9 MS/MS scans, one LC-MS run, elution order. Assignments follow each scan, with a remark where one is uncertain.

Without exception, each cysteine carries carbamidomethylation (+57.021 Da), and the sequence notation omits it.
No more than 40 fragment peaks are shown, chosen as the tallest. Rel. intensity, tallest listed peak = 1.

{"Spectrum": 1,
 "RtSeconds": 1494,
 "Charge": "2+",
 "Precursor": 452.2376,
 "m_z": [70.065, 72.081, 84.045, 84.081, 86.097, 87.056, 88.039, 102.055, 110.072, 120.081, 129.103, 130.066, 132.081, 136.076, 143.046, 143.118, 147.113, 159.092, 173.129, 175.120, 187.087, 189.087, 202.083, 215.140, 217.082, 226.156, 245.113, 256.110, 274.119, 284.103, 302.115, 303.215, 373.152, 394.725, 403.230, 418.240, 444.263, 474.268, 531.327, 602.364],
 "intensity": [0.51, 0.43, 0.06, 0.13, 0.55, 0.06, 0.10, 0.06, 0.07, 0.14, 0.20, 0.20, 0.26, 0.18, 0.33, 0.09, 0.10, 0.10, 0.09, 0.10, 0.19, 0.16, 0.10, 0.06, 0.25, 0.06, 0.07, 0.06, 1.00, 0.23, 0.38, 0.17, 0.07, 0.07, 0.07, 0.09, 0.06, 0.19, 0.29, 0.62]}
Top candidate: DWALDRK, probable
Ions assigned: 84.081 (imm K-NH3); 86.097 (imm L/I); 88.039 (a1); 129.103 (y1-H2O); 147.113 (y1); 159.092 (imm W); 274.119 (a2); 284.103 (b2-H2O); 302.115 (b2); 303.215 (y2); 373.152 (b3); 394.725 (y6^2+); 418.240 (y3); 531.327 (y4); 602.364 (y5)

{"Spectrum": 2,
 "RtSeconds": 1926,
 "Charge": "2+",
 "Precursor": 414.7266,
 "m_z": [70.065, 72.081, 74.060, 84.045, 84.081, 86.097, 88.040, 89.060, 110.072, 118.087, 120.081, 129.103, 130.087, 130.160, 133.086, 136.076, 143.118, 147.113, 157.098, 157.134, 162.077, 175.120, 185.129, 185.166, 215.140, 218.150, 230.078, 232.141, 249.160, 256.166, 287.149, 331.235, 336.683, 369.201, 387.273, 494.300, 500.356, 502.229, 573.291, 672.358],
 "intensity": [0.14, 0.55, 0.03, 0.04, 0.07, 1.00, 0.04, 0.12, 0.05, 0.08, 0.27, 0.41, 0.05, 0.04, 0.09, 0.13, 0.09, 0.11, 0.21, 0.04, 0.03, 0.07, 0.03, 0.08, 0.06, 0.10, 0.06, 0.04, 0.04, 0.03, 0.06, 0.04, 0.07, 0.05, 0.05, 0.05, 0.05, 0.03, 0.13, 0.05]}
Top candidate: unknown

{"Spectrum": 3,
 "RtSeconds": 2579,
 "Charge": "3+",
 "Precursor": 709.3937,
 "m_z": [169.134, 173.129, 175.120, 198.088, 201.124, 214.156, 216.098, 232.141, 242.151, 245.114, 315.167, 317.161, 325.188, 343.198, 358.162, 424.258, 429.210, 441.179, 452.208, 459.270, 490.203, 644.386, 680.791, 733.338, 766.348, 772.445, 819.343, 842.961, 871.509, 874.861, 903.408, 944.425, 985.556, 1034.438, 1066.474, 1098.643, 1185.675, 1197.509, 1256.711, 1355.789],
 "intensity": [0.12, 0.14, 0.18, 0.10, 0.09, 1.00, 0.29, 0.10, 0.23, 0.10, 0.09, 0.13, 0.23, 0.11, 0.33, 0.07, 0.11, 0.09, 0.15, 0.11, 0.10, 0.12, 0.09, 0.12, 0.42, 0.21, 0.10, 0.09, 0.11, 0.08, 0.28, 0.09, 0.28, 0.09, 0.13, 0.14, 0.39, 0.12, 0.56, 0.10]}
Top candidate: QIQASIAQTLRRQSEALGR, possible
Ions assigned: 175.120 (y1); 214.156 (a2); 232.141 (y2); 242.151 (b2); 325.188 (internal QTL-H2O); 343.198 (internal QTL); 1185.675 (y10)
Probable co-eluting peptide: GGTFQNYYMYHGGTNFDR (3+), giving 216.098 (b3); 766.348 (y7); 903.408 (y8); 1066.474 (y9); 1197.509 (y10)

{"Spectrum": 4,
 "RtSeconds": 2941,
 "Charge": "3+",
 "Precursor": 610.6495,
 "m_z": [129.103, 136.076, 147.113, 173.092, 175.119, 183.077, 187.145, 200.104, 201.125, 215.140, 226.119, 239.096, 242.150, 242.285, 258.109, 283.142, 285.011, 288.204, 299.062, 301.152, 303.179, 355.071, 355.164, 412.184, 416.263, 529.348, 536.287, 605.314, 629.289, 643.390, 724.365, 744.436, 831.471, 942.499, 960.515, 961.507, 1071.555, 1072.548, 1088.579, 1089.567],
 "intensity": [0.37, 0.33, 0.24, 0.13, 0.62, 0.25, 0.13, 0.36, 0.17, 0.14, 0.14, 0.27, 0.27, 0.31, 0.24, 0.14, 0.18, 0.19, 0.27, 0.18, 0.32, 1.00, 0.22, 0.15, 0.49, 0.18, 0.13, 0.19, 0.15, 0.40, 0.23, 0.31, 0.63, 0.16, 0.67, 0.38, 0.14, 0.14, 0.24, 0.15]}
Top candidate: no peptide assigned

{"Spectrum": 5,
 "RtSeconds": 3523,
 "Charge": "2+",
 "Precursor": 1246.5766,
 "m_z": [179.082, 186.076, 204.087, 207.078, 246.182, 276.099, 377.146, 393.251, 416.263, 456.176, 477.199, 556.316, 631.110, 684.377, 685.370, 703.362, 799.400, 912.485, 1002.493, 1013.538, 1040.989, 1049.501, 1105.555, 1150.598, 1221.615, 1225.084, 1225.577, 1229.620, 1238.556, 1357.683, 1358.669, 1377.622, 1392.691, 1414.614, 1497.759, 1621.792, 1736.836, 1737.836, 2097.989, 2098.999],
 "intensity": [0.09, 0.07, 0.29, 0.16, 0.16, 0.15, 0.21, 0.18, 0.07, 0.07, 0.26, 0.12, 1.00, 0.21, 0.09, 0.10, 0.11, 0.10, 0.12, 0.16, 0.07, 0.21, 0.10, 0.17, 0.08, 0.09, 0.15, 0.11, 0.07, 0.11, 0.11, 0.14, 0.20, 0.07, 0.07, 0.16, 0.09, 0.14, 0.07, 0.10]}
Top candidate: not identified

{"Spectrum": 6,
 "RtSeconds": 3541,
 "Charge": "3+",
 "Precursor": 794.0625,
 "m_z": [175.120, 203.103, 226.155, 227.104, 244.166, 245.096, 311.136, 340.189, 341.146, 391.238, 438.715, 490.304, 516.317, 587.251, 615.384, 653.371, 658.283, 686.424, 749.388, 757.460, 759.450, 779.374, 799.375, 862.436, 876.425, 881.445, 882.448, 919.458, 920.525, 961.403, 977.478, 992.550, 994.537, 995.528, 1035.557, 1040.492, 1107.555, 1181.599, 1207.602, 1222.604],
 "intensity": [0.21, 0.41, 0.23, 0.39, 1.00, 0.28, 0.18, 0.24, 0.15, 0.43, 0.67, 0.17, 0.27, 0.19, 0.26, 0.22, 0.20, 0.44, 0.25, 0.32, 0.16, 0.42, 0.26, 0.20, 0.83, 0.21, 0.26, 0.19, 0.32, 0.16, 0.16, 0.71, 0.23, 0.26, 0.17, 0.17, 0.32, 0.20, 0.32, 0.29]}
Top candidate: not identified

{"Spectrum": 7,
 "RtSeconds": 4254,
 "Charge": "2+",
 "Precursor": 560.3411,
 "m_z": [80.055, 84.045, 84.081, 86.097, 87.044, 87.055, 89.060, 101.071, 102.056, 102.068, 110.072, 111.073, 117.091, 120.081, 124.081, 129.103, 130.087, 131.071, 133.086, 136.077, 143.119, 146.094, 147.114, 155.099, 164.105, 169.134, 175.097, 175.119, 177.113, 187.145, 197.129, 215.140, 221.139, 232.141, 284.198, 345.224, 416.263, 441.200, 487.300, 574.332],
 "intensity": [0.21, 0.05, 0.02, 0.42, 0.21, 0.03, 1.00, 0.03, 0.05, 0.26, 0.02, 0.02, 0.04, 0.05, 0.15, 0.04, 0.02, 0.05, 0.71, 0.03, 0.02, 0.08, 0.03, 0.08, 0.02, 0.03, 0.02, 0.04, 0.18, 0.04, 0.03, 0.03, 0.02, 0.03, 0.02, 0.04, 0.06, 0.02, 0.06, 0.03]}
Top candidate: unassigned

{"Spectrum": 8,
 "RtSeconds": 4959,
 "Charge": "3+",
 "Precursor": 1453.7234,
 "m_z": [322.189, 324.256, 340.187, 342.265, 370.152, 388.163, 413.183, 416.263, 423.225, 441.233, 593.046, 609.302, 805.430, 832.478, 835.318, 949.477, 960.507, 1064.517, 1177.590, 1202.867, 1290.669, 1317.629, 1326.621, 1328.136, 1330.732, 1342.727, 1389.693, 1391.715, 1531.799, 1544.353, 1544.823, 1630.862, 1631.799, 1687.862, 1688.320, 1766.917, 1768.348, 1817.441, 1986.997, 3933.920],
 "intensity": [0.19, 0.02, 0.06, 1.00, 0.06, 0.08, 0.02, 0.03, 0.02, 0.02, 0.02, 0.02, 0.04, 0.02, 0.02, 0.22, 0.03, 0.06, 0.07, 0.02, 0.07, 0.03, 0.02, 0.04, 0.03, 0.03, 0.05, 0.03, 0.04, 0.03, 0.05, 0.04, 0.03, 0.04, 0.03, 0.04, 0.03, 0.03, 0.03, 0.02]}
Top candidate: no peptide assigned

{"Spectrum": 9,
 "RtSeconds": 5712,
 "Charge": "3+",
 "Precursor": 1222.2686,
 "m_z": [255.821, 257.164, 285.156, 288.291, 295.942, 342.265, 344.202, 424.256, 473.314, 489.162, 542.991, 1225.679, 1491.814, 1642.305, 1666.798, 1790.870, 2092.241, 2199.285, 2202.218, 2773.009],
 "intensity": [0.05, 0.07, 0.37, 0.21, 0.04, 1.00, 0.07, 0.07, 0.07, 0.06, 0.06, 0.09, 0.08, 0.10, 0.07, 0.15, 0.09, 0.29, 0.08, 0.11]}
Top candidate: NGIVPFVTVFHWDTPQDLEDEYGGFLSQNIVK, possible
Ions assigned: 257.164 (a3); 285.156 (b3); 473.314 (y4); 1225.679 (y11)

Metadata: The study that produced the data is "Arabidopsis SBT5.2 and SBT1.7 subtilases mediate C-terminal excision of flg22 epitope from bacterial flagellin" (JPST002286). The sample: organism: Arabidopsis thaliana; strain: Columbia; material: submerged culture medium; genotype: wild type; medium: B5 liquid medium with 1% sucrose; extract: Lys-C/trypsin digest. The peptides result from digestion with trypsin. The peptide ions were fragmented by HCD; the mass spectrometer was Q Exactive.